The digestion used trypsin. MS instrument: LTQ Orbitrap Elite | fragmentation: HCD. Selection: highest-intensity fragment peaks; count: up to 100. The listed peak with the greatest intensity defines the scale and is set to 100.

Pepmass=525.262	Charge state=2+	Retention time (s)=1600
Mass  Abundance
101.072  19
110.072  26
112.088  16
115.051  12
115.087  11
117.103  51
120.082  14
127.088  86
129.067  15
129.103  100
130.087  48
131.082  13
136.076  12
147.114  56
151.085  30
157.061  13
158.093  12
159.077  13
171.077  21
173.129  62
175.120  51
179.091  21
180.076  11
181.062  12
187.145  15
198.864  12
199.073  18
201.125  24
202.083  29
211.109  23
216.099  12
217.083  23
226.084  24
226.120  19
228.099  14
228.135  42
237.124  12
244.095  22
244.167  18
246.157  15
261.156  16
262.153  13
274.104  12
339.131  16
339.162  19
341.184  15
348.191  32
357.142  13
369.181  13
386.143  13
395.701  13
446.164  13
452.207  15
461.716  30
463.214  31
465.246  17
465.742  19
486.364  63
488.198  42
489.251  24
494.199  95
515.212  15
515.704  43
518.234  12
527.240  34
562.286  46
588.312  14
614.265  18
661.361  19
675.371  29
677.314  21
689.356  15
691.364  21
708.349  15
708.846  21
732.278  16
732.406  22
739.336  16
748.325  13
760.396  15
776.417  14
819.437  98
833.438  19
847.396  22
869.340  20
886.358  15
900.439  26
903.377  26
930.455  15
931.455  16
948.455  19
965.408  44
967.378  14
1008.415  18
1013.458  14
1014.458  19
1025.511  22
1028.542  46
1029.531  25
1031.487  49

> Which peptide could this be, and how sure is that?
#1 TN[+0.9840]GTLVDSNK: very high, 98%

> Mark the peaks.
y1-H2O (129.103), y1-NH3 (130.087), y1 (147.114), b2-H2O (199.073), b2 (217.083), y2 (261.156), b3 (274.104), y3 (348.191), b4-H2O (357.142), y4 (463.214), y5 (562.286), y6 (675.371), y7 (776.417), y8 (833.438), y9-H2O (930.455), y9-H2O isotope (931.455), y9 (948.455)

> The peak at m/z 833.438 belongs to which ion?
m/z 833.438: y8, the last 8 residues (GTLVDSNK), charge 1+.

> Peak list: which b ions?
b2 and b3.